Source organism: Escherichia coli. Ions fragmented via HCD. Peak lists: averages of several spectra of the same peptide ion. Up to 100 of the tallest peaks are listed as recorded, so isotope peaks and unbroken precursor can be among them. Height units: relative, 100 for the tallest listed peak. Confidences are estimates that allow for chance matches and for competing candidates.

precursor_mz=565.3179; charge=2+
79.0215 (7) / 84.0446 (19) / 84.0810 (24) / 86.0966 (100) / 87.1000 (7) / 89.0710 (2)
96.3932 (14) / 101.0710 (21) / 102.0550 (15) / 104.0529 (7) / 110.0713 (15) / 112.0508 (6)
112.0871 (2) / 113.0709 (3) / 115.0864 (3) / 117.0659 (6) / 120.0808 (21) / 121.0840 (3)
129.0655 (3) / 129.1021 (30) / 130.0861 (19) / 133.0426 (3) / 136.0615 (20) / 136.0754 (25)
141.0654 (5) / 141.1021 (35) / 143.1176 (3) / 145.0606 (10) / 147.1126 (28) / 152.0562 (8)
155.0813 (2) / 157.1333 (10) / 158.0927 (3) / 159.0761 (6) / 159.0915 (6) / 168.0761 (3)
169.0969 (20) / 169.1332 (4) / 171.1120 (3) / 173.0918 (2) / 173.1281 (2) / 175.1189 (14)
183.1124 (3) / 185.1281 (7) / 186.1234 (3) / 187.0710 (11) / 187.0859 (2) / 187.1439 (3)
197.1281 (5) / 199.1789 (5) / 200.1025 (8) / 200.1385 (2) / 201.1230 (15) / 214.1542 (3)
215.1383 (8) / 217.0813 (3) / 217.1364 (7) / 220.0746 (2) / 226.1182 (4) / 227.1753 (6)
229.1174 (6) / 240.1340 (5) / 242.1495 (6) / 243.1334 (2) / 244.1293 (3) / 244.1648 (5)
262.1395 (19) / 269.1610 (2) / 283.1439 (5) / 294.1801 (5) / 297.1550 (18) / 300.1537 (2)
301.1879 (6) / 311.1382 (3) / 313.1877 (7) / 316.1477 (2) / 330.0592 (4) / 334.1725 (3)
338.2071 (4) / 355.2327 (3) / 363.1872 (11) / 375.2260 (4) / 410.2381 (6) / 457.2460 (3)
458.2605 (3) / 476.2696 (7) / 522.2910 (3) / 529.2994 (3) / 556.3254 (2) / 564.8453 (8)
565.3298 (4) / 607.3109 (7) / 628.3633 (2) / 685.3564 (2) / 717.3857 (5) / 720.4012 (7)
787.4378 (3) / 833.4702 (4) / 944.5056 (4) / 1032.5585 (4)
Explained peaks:
147.1126,y1 +K
262.1395,y2 +D
363.1872,y3 +T
476.2696,y4 +L
607.3109,y5 +M
720.4012,y6 +L
169.0969,b2 +PA
297.1550,b3 +Q
410.2381,b4 +L
129.1021,y1-H2O
130.0861,y1-NH3
244.1293,y2-H2O
458.2605,y4-H2O
944.5056,y8-NH3
141.1021,a2
269.1610,a3
313.1877,int(AQL)
355.2327,int(QLL)
84.0446,Imm-Q-NH3
84.0810,Imm-K-NH3
86.0966,Imm-L/I
101.0710,Imm-Q
104.0529,Imm-M
87.1000,Imm-L/I isotope
Sequence: PAQLLMLTDK
Match confidence: confident
Other contenders: none
Theoretical neutral mass: 1128.6213 Da; Residues whose order the peaks leave open: P1-A2